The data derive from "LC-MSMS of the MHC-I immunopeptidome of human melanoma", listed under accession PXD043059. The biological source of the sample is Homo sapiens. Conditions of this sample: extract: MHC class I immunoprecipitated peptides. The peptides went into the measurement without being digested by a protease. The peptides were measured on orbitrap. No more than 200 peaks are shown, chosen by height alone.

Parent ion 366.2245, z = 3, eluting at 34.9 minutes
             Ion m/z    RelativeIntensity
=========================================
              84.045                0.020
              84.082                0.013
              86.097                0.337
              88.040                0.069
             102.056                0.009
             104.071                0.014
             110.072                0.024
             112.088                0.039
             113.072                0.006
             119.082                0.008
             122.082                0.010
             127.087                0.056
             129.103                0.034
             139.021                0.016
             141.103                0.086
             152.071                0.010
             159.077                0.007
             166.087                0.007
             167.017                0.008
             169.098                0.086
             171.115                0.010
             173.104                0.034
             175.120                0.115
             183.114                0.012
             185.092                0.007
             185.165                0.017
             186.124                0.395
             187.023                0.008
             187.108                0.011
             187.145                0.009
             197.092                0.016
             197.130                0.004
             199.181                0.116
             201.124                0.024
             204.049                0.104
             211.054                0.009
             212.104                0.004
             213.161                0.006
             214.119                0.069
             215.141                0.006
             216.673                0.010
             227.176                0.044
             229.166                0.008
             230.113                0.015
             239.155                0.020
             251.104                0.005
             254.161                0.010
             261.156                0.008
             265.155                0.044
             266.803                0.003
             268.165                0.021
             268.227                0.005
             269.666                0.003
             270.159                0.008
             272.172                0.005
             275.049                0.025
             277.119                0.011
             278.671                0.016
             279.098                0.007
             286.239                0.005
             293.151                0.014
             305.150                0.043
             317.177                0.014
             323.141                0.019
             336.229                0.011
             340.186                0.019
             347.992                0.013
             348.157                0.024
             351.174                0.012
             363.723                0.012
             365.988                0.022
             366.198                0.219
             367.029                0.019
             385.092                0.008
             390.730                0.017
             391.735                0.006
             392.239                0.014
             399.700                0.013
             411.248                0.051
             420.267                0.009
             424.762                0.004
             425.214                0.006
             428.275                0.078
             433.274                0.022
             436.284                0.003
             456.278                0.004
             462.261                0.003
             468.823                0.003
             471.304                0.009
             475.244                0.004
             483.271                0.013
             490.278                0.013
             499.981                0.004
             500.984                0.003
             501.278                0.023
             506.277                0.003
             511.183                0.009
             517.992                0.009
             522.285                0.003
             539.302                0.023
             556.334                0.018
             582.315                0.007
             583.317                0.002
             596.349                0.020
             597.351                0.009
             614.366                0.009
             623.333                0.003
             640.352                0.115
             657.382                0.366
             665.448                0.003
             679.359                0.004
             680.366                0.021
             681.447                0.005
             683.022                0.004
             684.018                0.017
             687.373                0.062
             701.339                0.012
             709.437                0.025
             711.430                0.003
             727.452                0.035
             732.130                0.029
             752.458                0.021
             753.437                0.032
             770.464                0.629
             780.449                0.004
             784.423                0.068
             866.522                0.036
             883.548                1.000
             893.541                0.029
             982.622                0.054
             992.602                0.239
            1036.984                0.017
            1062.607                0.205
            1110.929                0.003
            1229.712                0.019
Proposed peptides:
  NVIITQPRR (99%)
Precursor mass error: +0.4 ppm
Bonds covered: 7 of 8
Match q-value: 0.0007
Protein: ATP-dependent RNA helicase DHX30 (DHX30, Q7L2E3)
Location: 485-493
Order not fixed by the main ion series: P7-R8
Annotated peaks: 883.548 y7+, 770.464 y6+, 186.124 a2+, 657.382 y5+, 86.097 L/I immonium, 199.181 int II-CO, 640.352 y5-NH3+, 175.120 y1+, 428.275 y3+, 214.119 b2+, 982.622 y8+, 411.248 y3-NH3+, 227.176 int II, 112.088 R-NH3 immonium, 866.522 y7-NH3+, 753.437 y6-NH3+, 539.302 y4-NH3+, 433.274 y7-H2O++, 752.458 y6-H2O+, 84.045 Q-NH3 immonium, 556.334 y4+, 185.165 int VI-CO, 278.671 y4++, 197.092 b2-NH3+, 230.113 int TQ, 483.271 int TQPR, 254.161 int PR, 187.145 int IT-CO, 270.159 y4-NH3++, 213.161 int VI, 215.141 int IT, 212.104 int TQ-H2O, 197.130 int IT-H2O